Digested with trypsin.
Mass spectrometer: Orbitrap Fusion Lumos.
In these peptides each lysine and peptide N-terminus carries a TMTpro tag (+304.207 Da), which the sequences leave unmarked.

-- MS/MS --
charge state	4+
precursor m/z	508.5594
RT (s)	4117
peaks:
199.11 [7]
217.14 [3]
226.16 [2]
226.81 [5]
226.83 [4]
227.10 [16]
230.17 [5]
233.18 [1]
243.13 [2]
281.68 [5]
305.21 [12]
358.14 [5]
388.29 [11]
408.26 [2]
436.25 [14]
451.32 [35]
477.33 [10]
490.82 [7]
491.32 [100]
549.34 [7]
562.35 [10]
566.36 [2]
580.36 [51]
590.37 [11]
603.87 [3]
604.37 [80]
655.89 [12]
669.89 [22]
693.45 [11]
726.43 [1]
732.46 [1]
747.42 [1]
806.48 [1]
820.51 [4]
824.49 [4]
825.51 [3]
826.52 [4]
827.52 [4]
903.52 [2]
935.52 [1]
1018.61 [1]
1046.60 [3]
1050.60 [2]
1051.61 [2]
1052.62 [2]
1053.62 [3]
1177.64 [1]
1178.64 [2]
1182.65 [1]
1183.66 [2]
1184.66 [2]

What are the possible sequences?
{"MLKPEMIEK": 0.99}

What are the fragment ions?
[(199.11, "PE-CO internal"), (226.16, "y1++"), (227.10, "PE internal"), (243.13, "IE internal"), (281.68, "y2-H2O++"), (305.21, "cleaved tag"), (358.14, "PEM internal"), (408.26, "a1+"), (436.25, "b1+"), (451.32, "y1+"), (491.32, "b3++"), (549.34, "b2+"), (562.35, "y2-H2O+"), (580.36, "y2+"), (604.37, "b5++"), (669.89, "b6++"), (693.45, "y3+"), (726.43, "b7++"), (806.48, "y4-H2O+"), (824.49, "y4+"), (935.52, "y5-H2O+")]